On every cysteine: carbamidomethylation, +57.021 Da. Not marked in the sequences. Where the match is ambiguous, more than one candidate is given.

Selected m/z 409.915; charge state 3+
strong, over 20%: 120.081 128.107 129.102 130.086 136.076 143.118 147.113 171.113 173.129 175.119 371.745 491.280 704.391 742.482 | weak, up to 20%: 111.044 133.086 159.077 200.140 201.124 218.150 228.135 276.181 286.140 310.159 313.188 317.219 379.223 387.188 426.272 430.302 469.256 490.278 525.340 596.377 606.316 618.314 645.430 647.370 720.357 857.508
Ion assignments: 129.102 (y1-H2O), 742.482 (y7), 173.129 (a2), 371.745 (y7^2+), 130.086 (y1-NH3), 147.113 (y1), 525.340 (internal-PSKIV), 201.124 (b2), 313.188 (internal-PSK), 857.508 (y8), 218.150 (y2), 645.430 (y6), 426.272 (internal-PSKI), 317.219 (y3), 387.188 (internal-TGLD), 596.377 (internal-PSKIVA), 200.140 (y2-H2O), 286.140 (internal-GLD), 430.302 (y4)
Best hit: VTGLDPSKIVAK
ID confidence: firm
PTMs: none
Formula: C55H98N14O17
Calculated monoisotopic mass: 1226.7234 Da
Matched intensity: 51%
Bonds covered: 8 of 11
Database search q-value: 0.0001
Organism: Drosophila melanogaster

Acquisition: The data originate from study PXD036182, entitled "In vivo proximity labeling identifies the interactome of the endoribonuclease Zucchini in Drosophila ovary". The biological source of the sample is Drosophila melanogaster. Conditions of this sample: material: ovary; genotype: transgenic Zucchini-TurboID; treatment: bait: Zucchini-TurboID; extract: streptavidin-enriched biotinylated peptides. Proteolytic enzyme: trypsin. The measurements used Orbitrap Eclipse as the mass spectrometer and HCD for fragmentation.